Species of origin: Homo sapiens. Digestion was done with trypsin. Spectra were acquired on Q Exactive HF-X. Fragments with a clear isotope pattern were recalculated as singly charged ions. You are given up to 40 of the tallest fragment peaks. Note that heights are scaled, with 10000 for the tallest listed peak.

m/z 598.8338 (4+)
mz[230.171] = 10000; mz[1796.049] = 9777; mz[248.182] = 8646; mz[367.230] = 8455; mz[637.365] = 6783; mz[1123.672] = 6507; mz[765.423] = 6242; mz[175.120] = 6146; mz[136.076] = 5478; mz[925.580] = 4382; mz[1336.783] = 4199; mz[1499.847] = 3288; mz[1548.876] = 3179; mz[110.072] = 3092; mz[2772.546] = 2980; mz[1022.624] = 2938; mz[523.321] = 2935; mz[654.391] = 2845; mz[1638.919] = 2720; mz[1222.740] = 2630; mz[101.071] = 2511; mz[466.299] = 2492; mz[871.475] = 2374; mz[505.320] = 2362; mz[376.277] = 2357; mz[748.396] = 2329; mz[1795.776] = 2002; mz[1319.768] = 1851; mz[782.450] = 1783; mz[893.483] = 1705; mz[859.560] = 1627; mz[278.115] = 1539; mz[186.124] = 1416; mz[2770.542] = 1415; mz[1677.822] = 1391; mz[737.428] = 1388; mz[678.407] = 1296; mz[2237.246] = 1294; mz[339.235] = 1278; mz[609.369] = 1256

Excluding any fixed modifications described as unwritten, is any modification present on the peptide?
Yes, the following: a TMT 6/10/11-plex tag on the N-terminus and a TMT 6/10/11-plex tag on K14.

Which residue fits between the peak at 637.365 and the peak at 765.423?
The difference is 128.058, which corresponds to glutamine (Q), residue mass 128.059.

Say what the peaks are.
175.120 → y1
859.560 → y5
1022.624 → y6
1123.672 → y7
1222.740 → y8
1336.783 → y9
1499.847 → y10
367.230 → b1
466.299 → b2
523.321 → b3
637.365 → b4
765.423 → b5
893.483 → b6
1319.768 → y9-NH3
748.396 → b5-NH3
339.235 → a1
609.369 → a4
737.428 → a5
278.115 → int. YN
101.071 → immonium Q
110.072 → immonium H
136.076 → immonium Y
230.171 → intact tag

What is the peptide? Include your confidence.
(tmt)-HVGNQQYNVTYVVK(tmt)ER, 0.99

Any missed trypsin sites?
No cut occurred after K14, so the count is 1.

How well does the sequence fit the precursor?
The m/z should be 598.8339 in theory, so the error is -0.2 ppm.